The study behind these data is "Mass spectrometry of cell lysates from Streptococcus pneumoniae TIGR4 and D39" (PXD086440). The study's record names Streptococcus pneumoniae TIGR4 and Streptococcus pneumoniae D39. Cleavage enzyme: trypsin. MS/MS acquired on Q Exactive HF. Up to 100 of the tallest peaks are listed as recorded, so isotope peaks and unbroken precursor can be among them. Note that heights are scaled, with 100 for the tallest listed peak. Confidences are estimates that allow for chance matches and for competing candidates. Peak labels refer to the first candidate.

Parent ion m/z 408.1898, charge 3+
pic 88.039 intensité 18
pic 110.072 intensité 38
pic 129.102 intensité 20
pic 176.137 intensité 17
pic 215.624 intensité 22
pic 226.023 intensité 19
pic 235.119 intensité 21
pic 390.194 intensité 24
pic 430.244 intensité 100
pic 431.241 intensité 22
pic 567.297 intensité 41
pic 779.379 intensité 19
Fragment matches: 88.039 = D immonium; 110.072 = H immonium; 215.624 = y4^2; 235.119 = int. HP; 390.194 = y7^2; 430.244 = y4; 567.297 = y5; 779.379 = y7
Match: NTNNPDHPGTR (highly likely)
Matched intensity: 78%
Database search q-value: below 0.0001
Protein: Aspartokinase (SPD_0377, A0A0H2ZN74)
Position in protein: 276-286
Organism: Streptococcus pneumoniae
Residues whose order the peaks leave open: N1-N4, P5-D6, P8-R11